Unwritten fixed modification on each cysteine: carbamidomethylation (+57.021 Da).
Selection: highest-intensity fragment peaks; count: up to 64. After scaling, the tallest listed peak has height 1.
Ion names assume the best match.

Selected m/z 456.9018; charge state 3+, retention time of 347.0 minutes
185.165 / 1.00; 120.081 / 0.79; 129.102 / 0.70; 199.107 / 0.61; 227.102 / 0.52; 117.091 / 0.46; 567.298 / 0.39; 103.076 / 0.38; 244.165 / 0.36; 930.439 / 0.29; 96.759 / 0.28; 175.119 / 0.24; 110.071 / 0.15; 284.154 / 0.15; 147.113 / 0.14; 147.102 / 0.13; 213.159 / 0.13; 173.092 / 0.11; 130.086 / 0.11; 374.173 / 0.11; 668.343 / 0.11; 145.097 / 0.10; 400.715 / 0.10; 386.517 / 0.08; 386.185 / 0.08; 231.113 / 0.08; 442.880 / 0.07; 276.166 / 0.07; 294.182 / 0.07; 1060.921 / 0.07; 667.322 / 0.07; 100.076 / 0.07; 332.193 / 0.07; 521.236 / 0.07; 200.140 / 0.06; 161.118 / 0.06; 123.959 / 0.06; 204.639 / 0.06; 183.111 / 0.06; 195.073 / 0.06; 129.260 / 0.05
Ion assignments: 175.119 = y1; 276.166 = y2; 567.298 = y5; 284.154 = y5 2+; 668.343 = y6; 930.439 = y8; 386.185 = y10 3+; 213.159 = b2; 521.236 = y9-H2O 2+; 185.165 = a2; 374.173 = internal PEF; 110.071 = imm(H); 120.081 = imm(F); 386.517 = y10 3+ isotope
Putative peptide: VIPEFDTPGHTR 99%
Chemical formula: C61H93N17O19 | Error: +0.2 ppm | Matched intensity: 43% | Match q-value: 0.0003 | Protein: Beta-hexosaminidase (TRIADDRAFT_30868, B3S8D4) | Location: 252-263 | Order not shown by the fragments: V1-I2, P3-E4, F5-D6, P8-H10

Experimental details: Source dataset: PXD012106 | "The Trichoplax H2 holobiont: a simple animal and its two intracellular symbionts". The sample analysed here came from Trichoplax sp. H2. The sample: material: whole animals. The proteins underwent trypsin digestion. The instrument was Q Exactive, and the fragmentation method was HCD.